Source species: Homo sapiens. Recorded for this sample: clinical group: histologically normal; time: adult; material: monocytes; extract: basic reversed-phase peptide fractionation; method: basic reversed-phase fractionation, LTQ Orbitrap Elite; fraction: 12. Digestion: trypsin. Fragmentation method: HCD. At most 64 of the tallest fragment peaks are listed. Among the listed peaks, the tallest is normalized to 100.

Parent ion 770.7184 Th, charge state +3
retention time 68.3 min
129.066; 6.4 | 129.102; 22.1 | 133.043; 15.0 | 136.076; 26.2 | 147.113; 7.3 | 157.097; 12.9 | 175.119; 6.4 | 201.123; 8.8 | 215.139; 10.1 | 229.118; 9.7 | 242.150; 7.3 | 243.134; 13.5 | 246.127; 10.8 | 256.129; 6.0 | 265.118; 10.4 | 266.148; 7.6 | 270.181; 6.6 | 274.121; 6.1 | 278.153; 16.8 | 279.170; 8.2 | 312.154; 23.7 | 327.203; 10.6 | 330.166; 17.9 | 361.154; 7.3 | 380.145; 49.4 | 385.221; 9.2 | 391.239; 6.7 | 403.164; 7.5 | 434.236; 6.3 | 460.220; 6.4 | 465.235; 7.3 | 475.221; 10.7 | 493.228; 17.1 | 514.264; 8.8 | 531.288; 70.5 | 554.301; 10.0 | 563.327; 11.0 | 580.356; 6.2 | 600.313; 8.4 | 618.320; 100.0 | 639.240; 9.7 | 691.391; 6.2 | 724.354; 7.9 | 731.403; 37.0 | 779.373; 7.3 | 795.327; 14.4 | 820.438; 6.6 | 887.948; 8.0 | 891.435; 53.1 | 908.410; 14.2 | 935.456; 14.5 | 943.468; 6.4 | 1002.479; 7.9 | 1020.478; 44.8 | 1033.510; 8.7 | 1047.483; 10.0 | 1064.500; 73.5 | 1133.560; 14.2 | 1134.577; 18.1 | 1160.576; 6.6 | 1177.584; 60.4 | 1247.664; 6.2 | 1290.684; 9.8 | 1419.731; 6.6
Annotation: 175.119 y1 +R, 434.236 y4 +ATS, 531.288 y5 +P, 266.148 y5²⁺, 618.320 y6 +S, 731.403 y7 +L, 891.435 y8 +C(cam), 1020.478 y9 +E, 1133.560 y10 +L, 157.097 b1 +(carb)-I, 270.181 b2 +I, 327.203 b3 +G, 563.327 b5 +VH, 691.391 b6 +Q, 820.438 b7 +E, 935.456 b8 +D, 1064.500 b9 +E, 1177.584 b10 +L, 514.264 y5-NH3, 600.313 y6-H2O, 1047.483 b9-NH3, 129.102 a1, 201.123 int. LS, 215.139 int. EL-CO, 243.134 int. EL, 246.127 int. C(cam)L-CO, 256.129 int. SPA, 274.121 int. C(cam)L, 361.154 int. C(cam)LS, 403.164 int. LEC(cam), 133.043 immonium C(cam)
Sequence: (carb)-IIGVHQEDELLEC(cam)LSPATSR
Match confidence: confident
Modifications: carbamylation on the N-terminus and carbamidomethylation on C13
Chemical formula: C97H160N28O35S
Calculated monoisotopic mass: 2309.1322 Da
Precursor error: +0.5 ppm
Bond coverage: 16 of 19
Taxon: Homo sapiens
Neutral mass: 2309.133 Da
Residues the ladder does not order: V4-H5, A17-S19